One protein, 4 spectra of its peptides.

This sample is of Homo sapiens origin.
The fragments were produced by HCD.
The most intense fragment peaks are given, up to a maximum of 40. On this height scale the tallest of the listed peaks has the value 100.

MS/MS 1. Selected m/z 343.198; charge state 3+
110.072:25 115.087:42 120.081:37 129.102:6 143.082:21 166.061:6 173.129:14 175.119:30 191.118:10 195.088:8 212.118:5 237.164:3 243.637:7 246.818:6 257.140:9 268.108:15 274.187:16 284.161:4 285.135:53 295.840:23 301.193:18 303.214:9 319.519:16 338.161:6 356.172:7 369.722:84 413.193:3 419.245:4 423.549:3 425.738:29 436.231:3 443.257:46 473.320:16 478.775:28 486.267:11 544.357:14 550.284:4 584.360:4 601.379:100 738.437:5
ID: AAFHGAGLKR
Conf.: confident
Fragment annotation:
110.072 25 Imm-H
115.087 42 a2
120.081 37 Imm-F
129.102 6 unknown
143.082 21 b2
166.061 6 unknown
173.129 14 unknown
175.119 30 y1
191.118 10 unknown
195.088 8 HG internal
212.118 5 unknown
237.164 3 y4^2
243.637 7 unknown
246.818 6 y7^3
257.140 9 FH-28 internal
268.108 15 unknown
274.187 16 unknown
284.161 4 unknown
285.135 53 FH internal
295.840 23 y8^3
301.193 18 y6^2
303.214 9 y2
319.519 16 y9^3
338.161 6 unknown
356.172 7 AFH internal
369.722 84 y7^2
413.193 3 AFHG internal
419.245 4 unknown
423.549 3 unknown
425.738 29 unknown
436.231 3 unknown
443.257 46 y8^2
473.320 16 y4
478.775 28 y9^2
486.267 11 unknown
544.357 14 y5
550.284 4 unknown
584.360 4 unknown
601.379 100 y6
738.437 5 y7

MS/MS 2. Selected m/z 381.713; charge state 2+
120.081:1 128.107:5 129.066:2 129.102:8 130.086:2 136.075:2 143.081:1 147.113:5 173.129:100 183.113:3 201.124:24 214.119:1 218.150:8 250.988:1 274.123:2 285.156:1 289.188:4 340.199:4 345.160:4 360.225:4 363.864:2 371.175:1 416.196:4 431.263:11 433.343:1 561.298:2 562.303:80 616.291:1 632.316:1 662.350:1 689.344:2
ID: TVMAAAAK
Conf.: confident
Fragment annotation:
120.081 1 unknown
128.107 5 unknown
129.066 2 unknown
129.102 8 y1-18
130.086 2 y1-17
136.075 2 unknown
143.081 1 AA internal
147.113 5 y1
173.129 100 a2
183.113 3 b2-18
201.124 24 b2
214.119 1 AAA internal
218.150 8 y2
250.988 1 unknown
274.123 2 MAA internal
285.156 1 AAAA internal
289.188 4 y3
340.199 4 unknown
345.160 4 MAAA internal
360.225 4 y4
363.864 2 unknown
371.175 1 unknown
416.196 4 unknown
431.263 11 y5
433.343 1 unknown
561.298 2 unknown
562.303 80 y6
616.291 1 unknown
632.316 1 unknown
662.350 1 unknown
689.344 2 unknown

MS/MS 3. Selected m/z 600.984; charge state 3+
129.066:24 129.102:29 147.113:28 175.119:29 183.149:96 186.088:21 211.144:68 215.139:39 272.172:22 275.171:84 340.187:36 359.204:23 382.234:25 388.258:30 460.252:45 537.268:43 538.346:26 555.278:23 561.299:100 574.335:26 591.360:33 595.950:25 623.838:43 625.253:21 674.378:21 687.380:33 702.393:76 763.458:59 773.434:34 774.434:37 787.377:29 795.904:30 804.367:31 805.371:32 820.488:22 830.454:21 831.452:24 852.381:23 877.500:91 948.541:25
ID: PLEGGTPNSAGGPGAHILR
Conf.: confident
Fragment annotation:
129.066 24 AG internal
129.102 29 unknown
147.113 28 unknown
175.119 29 y1
183.149 96 a2
186.088 21 AGG internal
211.144 68 b2
215.139 39 unknown
272.172 22 unknown
275.171 84 unknown
340.187 36 b3
359.204 23 unknown
382.234 25 y7^2
388.258 30 unknown
460.252 45 unknown
537.268 43 b6-18
538.346 26 y4
555.278 23 b6
561.299 100 unknown
574.335 26 unknown
591.360 33 unknown
595.950 25 unknown
623.838 43 y13^2
625.253 21 unknown
674.378 21 unknown
687.380 33 unknown
702.393 76 unknown
763.458 59 y7
773.434 34 unknown
774.434 37 unknown
787.377 29 unknown
795.904 30 y17^2
804.367 31 unknown
805.371 32 unknown
820.488 22 y8
830.454 21 unknown
831.452 24 unknown
852.381 23 unknown
877.500 91 y9
948.541 25 y10

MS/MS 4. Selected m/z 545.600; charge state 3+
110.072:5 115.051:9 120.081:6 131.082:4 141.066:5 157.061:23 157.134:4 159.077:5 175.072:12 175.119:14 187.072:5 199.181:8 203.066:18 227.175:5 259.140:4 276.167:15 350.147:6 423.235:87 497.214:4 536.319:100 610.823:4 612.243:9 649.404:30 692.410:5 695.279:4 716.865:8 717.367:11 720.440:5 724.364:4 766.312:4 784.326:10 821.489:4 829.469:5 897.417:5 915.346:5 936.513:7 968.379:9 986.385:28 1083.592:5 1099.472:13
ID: SDPDHFDTAILFTR
Conf.: confident
Fragment annotation:
110.072 5 Imm-H
115.051 9 unknown
120.081 6 Imm-F
131.082 4 unknown
141.066 5 unknown
157.061 23 unknown
157.134 4 unknown
159.077 5 unknown
175.072 12 a2
175.119 14 y1
187.072 5 unknown
199.181 8 IL-28 internal
203.066 18 b2
227.175 5 IL internal
259.140 4 y2-17
276.167 15 y2
350.147 6 PDH internal
423.235 87 y3
497.214 4 PDHF internal
536.319 100 y4
610.823 4 y10^2
612.243 9 PDHFD internal
649.404 30 y5
692.410 5 unknown
695.279 4 unknown
716.865 8 y12^2
717.367 11 y12^2 M+1
720.440 5 y6
724.364 4 unknown
766.312 4 unknown
784.326 10 unknown
821.489 4 y7
829.469 5 unknown
897.417 5 unknown
915.346 5 b8
936.513 7 y8
968.379 9 b9-18
986.385 28 b9
1083.592 5 y9
1099.472 13 b10

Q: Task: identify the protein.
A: A disintegrin and metalloproteinase with thrombospondin motifs 4 (ADAMTS4, O75173).

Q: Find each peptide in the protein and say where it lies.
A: PLEGGTPNSAGGPGAHILR (164-182), AAFHGAGLKR (231-240), TVMAAAAK (244-251), SDPDHFDTAILFTR (305-318).

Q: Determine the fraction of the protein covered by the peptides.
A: The peptides cover 51 of the 837 residues, i.e. 6%.